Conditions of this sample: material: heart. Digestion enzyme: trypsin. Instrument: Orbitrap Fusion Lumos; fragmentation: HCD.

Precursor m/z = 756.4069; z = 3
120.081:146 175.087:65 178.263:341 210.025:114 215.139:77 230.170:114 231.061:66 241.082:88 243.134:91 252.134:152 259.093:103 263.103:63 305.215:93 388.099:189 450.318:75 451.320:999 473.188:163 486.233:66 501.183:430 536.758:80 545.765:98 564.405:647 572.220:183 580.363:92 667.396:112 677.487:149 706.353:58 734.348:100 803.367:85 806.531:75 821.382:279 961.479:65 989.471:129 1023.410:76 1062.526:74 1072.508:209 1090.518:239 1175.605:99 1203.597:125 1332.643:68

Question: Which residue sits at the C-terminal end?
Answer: Lysine (K)

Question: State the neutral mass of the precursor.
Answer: 2266.199 Da, the result of (m/z minus 1.00728) times 3.

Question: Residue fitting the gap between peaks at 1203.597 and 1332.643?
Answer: The two peaks differ by 129.046; this matches glutamate (E), residue mass 129.043.

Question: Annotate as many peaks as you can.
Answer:
immonium F	120.081
TI internal	215.139
EE-H2O internal	241.082
IE internal	243.134
EE internal	259.093
whole tag	305.215
y1	451.320
b4	486.233
b10-H2O²⁺	536.758
b10²⁺	545.765
y2	564.405
y3	677.487
a6	706.353
b6	734.348
b7-H2O	803.367
y4	806.531
b7	821.382
a9	961.479
b9	989.471
a10	1062.526
b10-H2O	1072.508
b10	1090.518
a11	1175.605
b11	1203.597
b12	1332.643

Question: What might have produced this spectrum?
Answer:
1. DRDVTFSPATIEEELIK(tmtpro) (confidence 0.99)

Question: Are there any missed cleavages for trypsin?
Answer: Yes, 1: after R2.